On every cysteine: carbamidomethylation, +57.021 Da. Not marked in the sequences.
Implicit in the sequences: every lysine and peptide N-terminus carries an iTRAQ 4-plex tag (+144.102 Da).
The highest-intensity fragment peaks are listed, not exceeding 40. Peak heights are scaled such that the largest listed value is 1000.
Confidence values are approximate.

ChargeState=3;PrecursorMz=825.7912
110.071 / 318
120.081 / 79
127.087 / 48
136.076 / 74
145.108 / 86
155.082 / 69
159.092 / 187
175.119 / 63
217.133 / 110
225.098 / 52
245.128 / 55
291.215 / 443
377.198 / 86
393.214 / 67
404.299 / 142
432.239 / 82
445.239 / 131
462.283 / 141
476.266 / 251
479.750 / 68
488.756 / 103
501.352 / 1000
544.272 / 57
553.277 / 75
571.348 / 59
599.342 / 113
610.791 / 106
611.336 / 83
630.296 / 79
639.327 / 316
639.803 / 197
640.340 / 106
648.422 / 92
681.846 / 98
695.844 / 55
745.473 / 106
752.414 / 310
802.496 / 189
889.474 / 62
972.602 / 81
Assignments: {"291.215": "y1 +K", "404.299": "y2 +L", "501.352": "y3 +P", "648.422": "y4 +F", "745.473": "y5 +P", "802.496": "y6 +G", "972.602": "y8 +GL", "377.198": "b2 +MT", "476.266": "b3 +V", "639.327": "b4 +Y", "752.414": "b5 +L", "889.474": "b6 +H", "445.239": "b6^2", "488.756": "b7^2 +S", "553.277": "b8^2 +E", "610.791": "b9^2 +N[+0.9840]", "695.844": "b11^2 +GI", "479.750": "b7-H2O^2", "544.272": "b8-H2O^2", "630.296": "b10-H2O^2", "611.336": "a4", "127.087": "internal GP-CO", "155.082": "internal GP", "217.133": "internal PF-CO", "225.098": "internal HS", "245.128": "internal PF", "110.071": "immonium H", "120.081": "immonium F", "136.076": "immonium Y", "145.108": "tag ion"}
Ranking:
* MTVYLHSEN[+0.9840]GILGLGPFPLK, 0.98
Mass error: +1.2 ppm
Intensity explained: 81%
Backbone bonds with an ion: 16 of 19
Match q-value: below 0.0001
Precursor neutral mass: 2474.352 Da
Residues the ladder does not order: M1-T2, G10-I11, G13-L14

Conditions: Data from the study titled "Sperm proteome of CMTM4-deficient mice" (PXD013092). Sampled organism(s): Mus musculus. Conditions of this sample: material: sperm; itraq mix: Cmtm4 knockout and wild type. The digestion used trypsin. Instrument of acquisition: Q Exactive.